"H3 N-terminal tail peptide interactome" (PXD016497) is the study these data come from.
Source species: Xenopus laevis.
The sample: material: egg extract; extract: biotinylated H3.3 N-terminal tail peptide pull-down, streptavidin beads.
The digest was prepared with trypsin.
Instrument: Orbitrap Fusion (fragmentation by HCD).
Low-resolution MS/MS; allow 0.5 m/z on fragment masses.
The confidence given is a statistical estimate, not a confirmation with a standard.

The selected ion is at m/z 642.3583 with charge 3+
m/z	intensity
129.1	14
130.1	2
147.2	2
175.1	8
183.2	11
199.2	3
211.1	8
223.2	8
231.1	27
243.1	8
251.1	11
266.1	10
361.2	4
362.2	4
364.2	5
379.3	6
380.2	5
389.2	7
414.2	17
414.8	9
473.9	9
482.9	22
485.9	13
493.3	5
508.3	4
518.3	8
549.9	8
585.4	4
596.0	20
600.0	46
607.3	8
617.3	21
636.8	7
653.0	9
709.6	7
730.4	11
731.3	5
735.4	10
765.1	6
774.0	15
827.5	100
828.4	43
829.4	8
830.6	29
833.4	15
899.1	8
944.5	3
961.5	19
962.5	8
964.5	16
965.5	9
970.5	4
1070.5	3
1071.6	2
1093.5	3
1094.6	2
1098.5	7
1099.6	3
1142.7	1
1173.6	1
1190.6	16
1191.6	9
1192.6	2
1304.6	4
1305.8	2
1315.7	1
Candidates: {"KHLEINPEHPIVETLR": "99%"}
Theoretical neutral mass: 1924.0530 Da
Error: +0.0 ppm
Bonds covered: 14 of 15
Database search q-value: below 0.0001
Neutral mass: 1924.053 Da
Order taken from the database: T14-L15
Annotation:
y1: 175.1
y3: 389.2
y4: 518.3
y5: 617.3
y6: 730.4
y7: 827.5
y7(2+): 414.2
y8: 964.5
y8(2+): 482.9
y9: 1093.5
y10: 1190.6
y10(2+): 596.0
y11: 1304.6
y11(2+): 653.0
y12(2+): 709.6
y13(2+): 774.0
y14(2+): 830.6
y15(2+): 899.1
y15(3+): 600.0
b2: 266.1
b3: 379.3
b4: 508.3
b6: 735.4
b8: 961.5
b9: 1098.5
b9(2+): 549.9
y13-H2O(2+): 765.1
b3-H2O: 361.2
b3-NH3: 362.2
b8-NH3: 944.5
y6 13C: 731.3
y7 13C: 828.4
b8 13C: 962.5
y8 13C: 965.5
y9 13C: 1094.6
b9 13C: 1099.6
y10 13C: 1191.6
y11 13C: 1305.8